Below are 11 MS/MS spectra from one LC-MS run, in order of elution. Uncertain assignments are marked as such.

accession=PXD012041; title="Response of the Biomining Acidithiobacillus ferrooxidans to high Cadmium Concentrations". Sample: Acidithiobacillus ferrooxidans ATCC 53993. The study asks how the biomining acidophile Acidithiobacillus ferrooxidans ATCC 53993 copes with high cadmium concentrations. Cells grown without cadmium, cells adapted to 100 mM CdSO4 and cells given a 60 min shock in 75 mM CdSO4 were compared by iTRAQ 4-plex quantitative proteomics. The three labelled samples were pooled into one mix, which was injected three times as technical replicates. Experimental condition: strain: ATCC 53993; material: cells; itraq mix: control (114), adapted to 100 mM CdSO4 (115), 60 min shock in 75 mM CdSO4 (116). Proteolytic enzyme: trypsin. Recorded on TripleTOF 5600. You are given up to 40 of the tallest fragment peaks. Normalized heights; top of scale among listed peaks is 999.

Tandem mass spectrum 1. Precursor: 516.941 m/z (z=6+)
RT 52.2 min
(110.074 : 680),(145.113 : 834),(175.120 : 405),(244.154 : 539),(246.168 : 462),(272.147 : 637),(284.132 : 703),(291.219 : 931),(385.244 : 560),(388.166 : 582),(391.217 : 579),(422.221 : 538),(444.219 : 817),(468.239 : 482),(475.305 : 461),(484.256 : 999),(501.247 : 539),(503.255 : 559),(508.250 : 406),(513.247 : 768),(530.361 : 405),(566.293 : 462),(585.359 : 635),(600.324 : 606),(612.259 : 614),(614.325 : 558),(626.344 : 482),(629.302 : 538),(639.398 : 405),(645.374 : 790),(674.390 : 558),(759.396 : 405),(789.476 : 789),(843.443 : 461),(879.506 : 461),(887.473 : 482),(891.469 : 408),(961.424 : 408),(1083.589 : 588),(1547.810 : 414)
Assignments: nothing assigned
Putative peptide: unassigned
Observed mass: 3095.602 Da

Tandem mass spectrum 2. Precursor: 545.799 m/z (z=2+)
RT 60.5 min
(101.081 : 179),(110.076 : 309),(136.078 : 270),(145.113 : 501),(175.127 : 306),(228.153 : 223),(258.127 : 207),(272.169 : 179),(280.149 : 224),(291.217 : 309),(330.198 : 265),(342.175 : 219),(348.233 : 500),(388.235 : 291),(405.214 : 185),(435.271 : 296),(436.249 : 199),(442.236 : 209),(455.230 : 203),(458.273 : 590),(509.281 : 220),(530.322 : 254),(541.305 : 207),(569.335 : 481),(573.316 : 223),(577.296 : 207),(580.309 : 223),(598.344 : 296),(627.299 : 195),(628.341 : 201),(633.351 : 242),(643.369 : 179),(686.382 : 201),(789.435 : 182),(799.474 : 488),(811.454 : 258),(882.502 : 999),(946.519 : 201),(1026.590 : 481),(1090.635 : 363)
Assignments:
y2 +PR: 272.169
y4 +VS: 458.273
y6 +LD: 686.382
y7 +I: 799.474
b4: 633.351
y3-17: 342.175
Putative peptide: [iTRAQ4plex]-M[Oxidation]ILDVSPR
Confidence: 60%
Other candidates: anything else (40%)
Observed mass: 1089.583 Da

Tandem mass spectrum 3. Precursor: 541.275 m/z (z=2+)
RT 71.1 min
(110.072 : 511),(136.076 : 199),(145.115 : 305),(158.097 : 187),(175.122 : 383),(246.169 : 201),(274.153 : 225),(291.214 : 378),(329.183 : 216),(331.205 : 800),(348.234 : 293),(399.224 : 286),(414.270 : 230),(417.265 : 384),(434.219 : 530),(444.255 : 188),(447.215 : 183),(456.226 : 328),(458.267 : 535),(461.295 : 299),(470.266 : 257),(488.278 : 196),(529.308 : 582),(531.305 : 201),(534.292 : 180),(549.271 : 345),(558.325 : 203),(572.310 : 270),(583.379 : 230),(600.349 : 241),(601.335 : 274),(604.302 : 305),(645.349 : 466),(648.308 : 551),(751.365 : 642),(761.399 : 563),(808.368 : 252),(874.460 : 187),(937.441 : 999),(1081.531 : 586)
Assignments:
y1 +R: 175.122
y3 +GV: 331.205
y6 +GTD: 604.302
b5: 751.365
b6 +G: 808.368
Putative peptide: [iTRAQ4plex]-WFGTDGVR
Confidence: 60%
Other candidates: anything else (40%)
Observed mass: 1080.535 Da

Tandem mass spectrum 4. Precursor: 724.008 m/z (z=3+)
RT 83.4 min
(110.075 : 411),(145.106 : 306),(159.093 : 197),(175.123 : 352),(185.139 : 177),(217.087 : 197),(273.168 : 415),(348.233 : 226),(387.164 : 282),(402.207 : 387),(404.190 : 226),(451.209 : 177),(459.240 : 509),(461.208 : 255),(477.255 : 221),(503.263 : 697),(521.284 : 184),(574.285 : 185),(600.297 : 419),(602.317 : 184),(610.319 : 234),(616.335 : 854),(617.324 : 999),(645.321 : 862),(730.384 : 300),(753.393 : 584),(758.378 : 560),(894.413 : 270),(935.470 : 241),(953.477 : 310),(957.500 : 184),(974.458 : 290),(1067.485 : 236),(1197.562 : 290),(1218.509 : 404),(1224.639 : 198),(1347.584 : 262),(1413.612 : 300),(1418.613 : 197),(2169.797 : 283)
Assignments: nothing assigned
Putative peptide: unassigned
Observed mass: 2169.002 Da

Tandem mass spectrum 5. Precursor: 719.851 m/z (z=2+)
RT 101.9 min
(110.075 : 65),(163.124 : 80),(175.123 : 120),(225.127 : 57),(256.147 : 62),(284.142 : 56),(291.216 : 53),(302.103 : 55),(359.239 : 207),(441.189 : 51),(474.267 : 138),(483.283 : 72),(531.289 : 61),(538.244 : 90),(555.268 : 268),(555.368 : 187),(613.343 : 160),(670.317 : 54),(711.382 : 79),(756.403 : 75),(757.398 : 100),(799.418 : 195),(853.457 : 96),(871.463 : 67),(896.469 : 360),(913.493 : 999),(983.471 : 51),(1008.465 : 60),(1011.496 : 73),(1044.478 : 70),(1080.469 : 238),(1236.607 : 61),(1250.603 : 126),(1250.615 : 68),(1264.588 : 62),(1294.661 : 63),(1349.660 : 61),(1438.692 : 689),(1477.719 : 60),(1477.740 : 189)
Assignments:
b9: 1264.588
Putative peptide: [iTRAQ4plex]-MEAFQWQQAR
Confidence: 55%
Other candidates: anything else (45%)
Observed mass: 1437.687 Da

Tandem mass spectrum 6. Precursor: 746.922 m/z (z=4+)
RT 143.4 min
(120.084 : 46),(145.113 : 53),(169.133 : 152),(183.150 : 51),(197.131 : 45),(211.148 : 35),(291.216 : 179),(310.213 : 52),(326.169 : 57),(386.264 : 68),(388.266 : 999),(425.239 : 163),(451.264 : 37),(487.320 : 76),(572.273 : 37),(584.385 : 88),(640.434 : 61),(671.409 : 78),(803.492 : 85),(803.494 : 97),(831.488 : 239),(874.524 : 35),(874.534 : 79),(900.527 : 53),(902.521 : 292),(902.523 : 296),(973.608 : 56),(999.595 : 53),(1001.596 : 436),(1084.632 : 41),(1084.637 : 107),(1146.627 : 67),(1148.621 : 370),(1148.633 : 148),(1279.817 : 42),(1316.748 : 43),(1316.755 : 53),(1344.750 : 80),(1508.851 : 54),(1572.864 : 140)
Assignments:
y1 +K[iTRAQ4plex]: 291.216
y2 +P: 388.266
y4 +PV: 584.385
y5 +S: 671.409
b5: 831.488
b6 +A: 902.523
b7 +V: 1001.596
b20-17^2: 1148.633
a5: 803.494
a6: 874.534
a7: 973.608
internal PVI: 310.213
internal IDP: 326.169
internal PVID: 425.239
immonium F: 120.084
Putative peptide: [iTRAQ4plex]-K[iTRAQ4plex]GPPYAVMPVIDPIIAGTGFSPVPK[iTRAQ4plex] picked at isotope +1
Confidence: 90%
Elemental formula: C133[13C]9H227N30[15N]3O34S; Explained intensity: 59%; Observed mass: 2983.659 Da (M+1 peak)

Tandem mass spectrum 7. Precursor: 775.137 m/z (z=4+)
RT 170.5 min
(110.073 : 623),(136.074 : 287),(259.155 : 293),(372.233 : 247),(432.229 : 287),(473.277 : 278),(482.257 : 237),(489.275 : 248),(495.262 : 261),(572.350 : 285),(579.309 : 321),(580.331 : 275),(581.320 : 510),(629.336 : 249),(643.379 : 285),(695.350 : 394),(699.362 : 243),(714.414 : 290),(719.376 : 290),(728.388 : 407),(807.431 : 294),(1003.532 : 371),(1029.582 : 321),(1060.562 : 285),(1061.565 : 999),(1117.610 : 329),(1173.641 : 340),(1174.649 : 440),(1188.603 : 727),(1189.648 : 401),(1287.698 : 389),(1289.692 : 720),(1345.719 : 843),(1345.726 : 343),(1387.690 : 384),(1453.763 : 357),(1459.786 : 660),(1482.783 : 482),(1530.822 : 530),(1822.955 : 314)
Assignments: nothing assigned
Putative peptide: unidentified
Observed mass: 3096.519 Da

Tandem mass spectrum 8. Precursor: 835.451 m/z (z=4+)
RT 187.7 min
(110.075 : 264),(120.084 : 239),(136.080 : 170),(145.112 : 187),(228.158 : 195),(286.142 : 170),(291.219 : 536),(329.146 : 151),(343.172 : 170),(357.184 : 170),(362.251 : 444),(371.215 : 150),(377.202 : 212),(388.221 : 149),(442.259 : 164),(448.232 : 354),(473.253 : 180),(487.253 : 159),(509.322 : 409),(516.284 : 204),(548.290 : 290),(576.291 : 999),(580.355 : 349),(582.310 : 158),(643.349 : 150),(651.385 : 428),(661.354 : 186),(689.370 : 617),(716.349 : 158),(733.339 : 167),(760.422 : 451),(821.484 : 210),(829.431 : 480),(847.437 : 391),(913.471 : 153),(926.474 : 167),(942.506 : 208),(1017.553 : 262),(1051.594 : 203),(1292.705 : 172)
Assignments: nothing assigned
Putative peptide: none found
Observed mass: 3337.775 Da

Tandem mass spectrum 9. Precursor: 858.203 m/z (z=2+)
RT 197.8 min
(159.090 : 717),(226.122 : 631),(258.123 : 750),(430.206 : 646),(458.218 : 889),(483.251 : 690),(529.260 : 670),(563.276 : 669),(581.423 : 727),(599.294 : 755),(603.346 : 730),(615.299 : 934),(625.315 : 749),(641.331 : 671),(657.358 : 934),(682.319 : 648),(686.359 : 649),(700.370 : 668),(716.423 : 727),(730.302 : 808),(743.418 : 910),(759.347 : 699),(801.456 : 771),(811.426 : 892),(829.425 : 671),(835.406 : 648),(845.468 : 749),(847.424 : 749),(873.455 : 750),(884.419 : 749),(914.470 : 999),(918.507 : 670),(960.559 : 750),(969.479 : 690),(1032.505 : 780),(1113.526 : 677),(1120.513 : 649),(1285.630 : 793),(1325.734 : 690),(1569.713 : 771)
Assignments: nothing assigned
Putative peptide: no reliable match
Observed mass: 1714.391 Da

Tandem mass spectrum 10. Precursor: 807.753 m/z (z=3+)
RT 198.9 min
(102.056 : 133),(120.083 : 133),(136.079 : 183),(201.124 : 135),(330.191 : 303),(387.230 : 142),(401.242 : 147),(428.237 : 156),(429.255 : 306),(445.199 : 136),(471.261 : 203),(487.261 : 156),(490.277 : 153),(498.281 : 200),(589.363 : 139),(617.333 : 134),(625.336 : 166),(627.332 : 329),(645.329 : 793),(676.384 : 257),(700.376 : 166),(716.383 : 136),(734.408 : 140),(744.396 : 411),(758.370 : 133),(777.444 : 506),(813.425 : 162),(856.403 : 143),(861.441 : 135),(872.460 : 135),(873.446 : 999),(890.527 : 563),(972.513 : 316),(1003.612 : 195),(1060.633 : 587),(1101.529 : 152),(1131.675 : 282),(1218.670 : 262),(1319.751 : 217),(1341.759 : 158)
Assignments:
y6: 645.329
y8 +NI: 872.460
y9^2 +T: 487.261
b6: 777.444
y6-18: 627.332
b12-17^2: 716.383
Putative peptide: [iTRAQ4plex]-ADPLHVVDTRLSTNIGDGQIR
Confidence: 45%
Other candidates: [iTRAQ4plex]-HGGGGGGFGGGGFGSRSLVGLGGTK[iTRAQ4plex] (20%); anything else (35%)
More than one peptide fits the precursor and some of the fragments.
Observed mass: 2420.237 Da

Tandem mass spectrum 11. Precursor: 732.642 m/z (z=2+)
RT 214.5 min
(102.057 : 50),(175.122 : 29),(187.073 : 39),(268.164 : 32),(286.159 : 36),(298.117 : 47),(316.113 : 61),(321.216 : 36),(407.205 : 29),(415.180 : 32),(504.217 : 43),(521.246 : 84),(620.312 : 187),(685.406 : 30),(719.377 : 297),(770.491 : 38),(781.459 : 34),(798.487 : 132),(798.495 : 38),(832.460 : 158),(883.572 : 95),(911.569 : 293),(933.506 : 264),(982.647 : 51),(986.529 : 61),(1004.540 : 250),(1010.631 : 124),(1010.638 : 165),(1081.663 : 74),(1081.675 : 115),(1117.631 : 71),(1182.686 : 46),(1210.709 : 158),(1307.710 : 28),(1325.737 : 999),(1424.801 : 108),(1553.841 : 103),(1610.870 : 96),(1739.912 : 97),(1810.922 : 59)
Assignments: nothing assigned
Putative peptide: unknown
Observed mass: 1463.269 Da